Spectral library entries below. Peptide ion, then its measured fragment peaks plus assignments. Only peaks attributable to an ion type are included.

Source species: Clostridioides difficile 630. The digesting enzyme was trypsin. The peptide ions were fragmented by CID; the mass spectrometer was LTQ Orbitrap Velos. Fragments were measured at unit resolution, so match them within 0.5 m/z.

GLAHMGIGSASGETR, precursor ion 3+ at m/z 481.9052
	[276.18,9] (y(2))
	[369.43,9] (b(8) 2+)
	[373.83,26] (y(8)-H2O 2+)
	[439.44,38] (y(9) 2+ or b(10)-H2O 2+)
	[448.42,34] (b(10) 2+)
	[462.37,48] (y(4))
	[463.39,100] (y(14) 3+)
	[491.86,18] (b(11) 2+)
	[531.35,11] (y(5)-H2O)
	[549.33,53] (y(5))
	[550.34,14] (y(5) isotope)
	[620.36,10] (y(6))
	[680.40,19] (b(7))
	[681.44,11] (b(7) isotope)
Estimated confidence: 99%

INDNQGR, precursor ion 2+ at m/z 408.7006
	[175.17,2] (y(1))
	[200.17,2] (a(2))
	[211.09,6] (b(2)-NH3)
	[228.13,25] (b(2))
	[232.11,9] (y(2))
	[343.22,10] (b(3))
	[352.32,9] (y(6) 2+)
	[360.26,5] (y(3))
	[400.17,100] (precursor-H2O 2+)
	[440.25,1] (b(4)-NH3)
	[474.30,13] (y(4))
	[475.30,2] (y(4) isotope)
	[568.23,3] (b(5)-NH3)
	[585.26,4] (b(5))
	[589.32,83] (y(5))
	[590.31,10] (y(5) isotope)
	[686.35,5] (y(6)-NH3)
	[703.37,35] (y(6))
	[704.37,5] (y(6) isotope)
Estimated confidence: 99%

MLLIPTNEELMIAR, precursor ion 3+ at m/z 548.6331
	[245.29,7] (b(2))
	[246.16,8] (y(2))
	[358.23,10] (b(3))
	[359.25,22] (y(3))
	[443.32,10] (a(4))
	[471.34,31] (b(4))
	[490.31,35] (y(4))
	[491.45,11] (y(4) isotope)
	[521.51,7] (b(9) 2+)
	[539.10,17] (y(9) 2+)
	[577.99,37] (b(10) 2+)
	[587.48,100] (y(10) 2+)
	[603.41,29] (y(5))
	[604.40,6] (y(5) isotope)
	[643.99,15] (y(11) 2+)
	[700.08,34] (b(12) 2+)
	[732.46,12] (y(6))
	[735.62,16] (b(13) 2+)
	[895.53,8] (b(8)-NH3)
	[1041.53,20] (b(9))
	[1042.59,10] (b(9) isotope)
	[1154.68,14] (b(10))
	[1155.68,6] (b(10) isotope)
Estimated confidence: 99%

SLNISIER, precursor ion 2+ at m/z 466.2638
	[173.07,23] (a(2))
	[175.07,2] (y(1))
	[201.06,16] (b(2))
	[304.17,6] (y(2))
	[315.15,11] (b(3))
	[366.20,11] (y(6) 2+)
	[400.26,11] (a(4) or y(3)-NH3)
	[410.20,2] (b(4)-H2O)
	[417.16,13] (y(3))
	[428.15,35] (b(4))
	[456.98,44] (precursor-H2O 2+)
	[497.31,2] (b(5)-H2O)
	[504.26,70] (y(4))
	[505.28,3] (y(4) isotope)
	[515.29,6] (b(5))
	[610.32,3] (b(6)-H2O)
	[617.34,26] (y(5))
	[618.32,3] (y(5) isotope)
	[714.37,3] (y(6)-NH3)
	[731.38,100] (y(6))
	[732.37,6] (y(6) isotope)
	[757.46,3] (b(7))
Estimated confidence: 99%

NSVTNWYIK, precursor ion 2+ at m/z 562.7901
	[202.01,7] (b(2))
	[260.21,2] (y(2))
	[283.12,6] (b(3)-H2O)
	[301.13,17] (b(3))
	[402.29,4] (b(4))
	[423.26,6] (y(3))
	[609.44,6] (y(4))
	[610.46,3] (y(4) isotope)
	[685.39,2] (b(6)-NH3)
	[702.35,3] (b(6))
	[706.45,3] (y(5)-NH3)
	[723.46,11] (y(5))
	[824.43,100] (y(6))
	[825.48,4] (y(6) isotope)
	[923.52,40] (y(7))
	[924.44,3] (y(7) isotope)
	[961.43,7] (b(8)-NH3)
	[978.47,6] (b(8))
Estimated confidence: 99%